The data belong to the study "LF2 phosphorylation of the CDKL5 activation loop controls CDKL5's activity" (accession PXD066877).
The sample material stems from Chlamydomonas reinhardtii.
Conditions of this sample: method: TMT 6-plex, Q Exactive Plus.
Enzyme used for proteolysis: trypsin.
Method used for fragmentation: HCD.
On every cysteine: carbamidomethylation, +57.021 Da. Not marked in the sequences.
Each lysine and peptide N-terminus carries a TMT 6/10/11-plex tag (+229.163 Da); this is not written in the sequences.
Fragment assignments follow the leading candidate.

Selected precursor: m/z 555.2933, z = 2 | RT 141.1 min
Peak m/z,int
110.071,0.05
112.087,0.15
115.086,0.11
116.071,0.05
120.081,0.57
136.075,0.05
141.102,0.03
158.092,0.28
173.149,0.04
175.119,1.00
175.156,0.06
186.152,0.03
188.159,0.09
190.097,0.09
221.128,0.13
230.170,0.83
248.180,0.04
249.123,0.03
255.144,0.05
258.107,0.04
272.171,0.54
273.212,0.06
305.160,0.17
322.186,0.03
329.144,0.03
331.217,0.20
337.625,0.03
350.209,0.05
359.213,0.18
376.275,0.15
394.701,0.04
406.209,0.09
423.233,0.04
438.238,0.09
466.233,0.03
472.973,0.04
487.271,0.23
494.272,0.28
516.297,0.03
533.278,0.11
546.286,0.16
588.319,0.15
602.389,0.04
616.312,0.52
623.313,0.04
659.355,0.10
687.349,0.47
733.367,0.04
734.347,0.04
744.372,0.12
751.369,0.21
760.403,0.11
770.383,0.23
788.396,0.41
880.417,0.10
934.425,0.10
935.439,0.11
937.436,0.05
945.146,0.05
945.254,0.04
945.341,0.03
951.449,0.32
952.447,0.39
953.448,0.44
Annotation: y1 at 175.119, y2 at 322.186, y3 at 423.233, y4 at 494.272, y5 at 623.313, y6 at 751.369, b1 at 359.213, b2 at 487.271, b3 at 616.312, b4 at 687.349, b5 at 788.396, y1-NH3 at 158.092, y2-NH3 at 305.160, y3-NH3 at 406.209, y6-H2O at 733.367, y6-NH3 at 734.347, b5-H2O at 770.383, a1 at 331.217, a3 at 588.319, a4 at 659.355, a5 at 760.403, precursor-H2O++ at 546.286, internal-TF-CO at 221.128, internal-TF at 249.123, internal-QE at 258.107, internal-QEA at 329.144, imm(R-NH3) at 112.087, imm(F) at 120.081, intact tag at 230.170
Sequence: EQEATFR
Assignment confidence: 99%
Calculated monoisotopic mass: 1108.5716 Da; Explained intensity: 65%; Backbone bonds with an ion: 6 of 6; Protein's organism: Chlamydomonas reinhardtii; Observed mass: 1108.572 Da; Order not fixed by the main ion series: none